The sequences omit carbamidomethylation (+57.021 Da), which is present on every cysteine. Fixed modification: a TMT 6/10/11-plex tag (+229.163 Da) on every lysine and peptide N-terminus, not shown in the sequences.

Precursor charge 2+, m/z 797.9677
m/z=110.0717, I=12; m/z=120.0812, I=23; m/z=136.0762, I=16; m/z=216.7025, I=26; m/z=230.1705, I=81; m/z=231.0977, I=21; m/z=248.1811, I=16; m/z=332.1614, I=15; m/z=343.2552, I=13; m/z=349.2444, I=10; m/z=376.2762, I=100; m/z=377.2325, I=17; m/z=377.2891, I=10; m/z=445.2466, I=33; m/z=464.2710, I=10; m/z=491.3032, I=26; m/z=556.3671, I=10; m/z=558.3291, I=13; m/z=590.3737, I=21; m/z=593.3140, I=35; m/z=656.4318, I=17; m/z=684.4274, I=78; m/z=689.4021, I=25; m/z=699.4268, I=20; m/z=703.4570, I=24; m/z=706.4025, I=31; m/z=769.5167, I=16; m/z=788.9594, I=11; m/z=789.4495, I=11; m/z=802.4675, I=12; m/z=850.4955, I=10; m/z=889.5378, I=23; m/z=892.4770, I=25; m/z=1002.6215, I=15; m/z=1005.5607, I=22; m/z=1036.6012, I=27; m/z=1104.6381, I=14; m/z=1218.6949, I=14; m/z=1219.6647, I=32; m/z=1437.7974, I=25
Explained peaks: y1 (376.2762), y2 (491.3032), y3 (590.3737), y4 (703.4570), y5 (889.5378), y6 (1002.6215), y8 (1218.6949), b2 (464.2710), b3 (593.3140), b4 (706.4025), b5 (892.4770), b6 (1005.5607), b7 (1104.6381), b8 (1219.6647), a1 (349.2444), precursor-H2O++ (788.9594), precursor-NH3++ (789.4495), imm. F (120.0812), intact tag (230.1705)
Sequence: FSELWLVDK
Confidence: 99%
Modifications: only the fixed ones; Elemental formula: C71[13C]8H121N13[15N]2O19; Theoretical neutral mass: 1593.9172 Da; Explained intensity: 55%; Neutral mass: 1593.921 Da; Stretches of unproven order: none

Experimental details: The origin of the sample is Rattus norvegicus. The proteins had been digested by trypsin. Spectra were acquired by HCD fragmentation; the instrument was Q Exactive HF.